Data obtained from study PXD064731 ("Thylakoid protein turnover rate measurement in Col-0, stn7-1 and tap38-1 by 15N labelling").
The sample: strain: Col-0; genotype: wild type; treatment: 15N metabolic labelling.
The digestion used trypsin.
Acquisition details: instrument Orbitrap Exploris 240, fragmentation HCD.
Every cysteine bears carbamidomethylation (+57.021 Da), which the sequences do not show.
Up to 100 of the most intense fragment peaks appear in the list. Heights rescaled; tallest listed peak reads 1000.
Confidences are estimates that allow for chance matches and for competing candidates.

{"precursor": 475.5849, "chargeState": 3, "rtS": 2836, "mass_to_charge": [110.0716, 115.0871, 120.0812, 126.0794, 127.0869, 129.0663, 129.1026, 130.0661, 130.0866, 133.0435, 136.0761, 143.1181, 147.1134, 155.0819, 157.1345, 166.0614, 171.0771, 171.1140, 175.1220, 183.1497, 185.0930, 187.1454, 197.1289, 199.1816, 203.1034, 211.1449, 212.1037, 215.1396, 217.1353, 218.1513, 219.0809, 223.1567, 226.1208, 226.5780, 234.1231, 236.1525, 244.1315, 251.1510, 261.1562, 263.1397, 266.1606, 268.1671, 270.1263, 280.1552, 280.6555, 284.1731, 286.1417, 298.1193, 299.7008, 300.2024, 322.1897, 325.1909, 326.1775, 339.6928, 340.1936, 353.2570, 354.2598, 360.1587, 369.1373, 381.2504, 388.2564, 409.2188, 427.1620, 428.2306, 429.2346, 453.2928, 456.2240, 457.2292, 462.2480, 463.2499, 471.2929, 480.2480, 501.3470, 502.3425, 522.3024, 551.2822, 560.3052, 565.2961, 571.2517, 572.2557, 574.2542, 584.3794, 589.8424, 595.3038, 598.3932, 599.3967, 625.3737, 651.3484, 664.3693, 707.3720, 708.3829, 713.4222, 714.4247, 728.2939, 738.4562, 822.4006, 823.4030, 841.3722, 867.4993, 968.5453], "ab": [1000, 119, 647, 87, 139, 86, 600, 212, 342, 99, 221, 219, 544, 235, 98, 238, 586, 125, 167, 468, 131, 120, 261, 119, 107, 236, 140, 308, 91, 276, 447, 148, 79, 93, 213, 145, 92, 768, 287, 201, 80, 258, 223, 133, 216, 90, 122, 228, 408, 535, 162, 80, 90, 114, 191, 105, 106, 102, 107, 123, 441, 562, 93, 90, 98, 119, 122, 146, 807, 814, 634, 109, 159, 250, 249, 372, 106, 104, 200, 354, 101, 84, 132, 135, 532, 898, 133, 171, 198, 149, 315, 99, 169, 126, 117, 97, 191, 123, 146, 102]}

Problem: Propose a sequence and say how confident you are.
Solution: DMCAHLLIPLNK
P(correct): 0.99

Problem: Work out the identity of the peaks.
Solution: 110.07 H immonium | 129.10 y1-H2O | 130.09 y1-NH3 | 133.04 C(cam) immonium | 147.11 y1 | 219.08 a2 | 236.15 y4(2+) | 244.13 y2-NH3 | 261.16 y2 | 471.29 y4 | 584.38 y5 | 589.84 y10(2+) | 728.29 b6 | 841.37 b7

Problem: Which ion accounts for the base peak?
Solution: The ion H immonium accounts for m/z 110.0716: the immonium ion of histidine.

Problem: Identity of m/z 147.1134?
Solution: m/z 147.1134 is labelled y1, which refers to the last residue (K), charge 1+.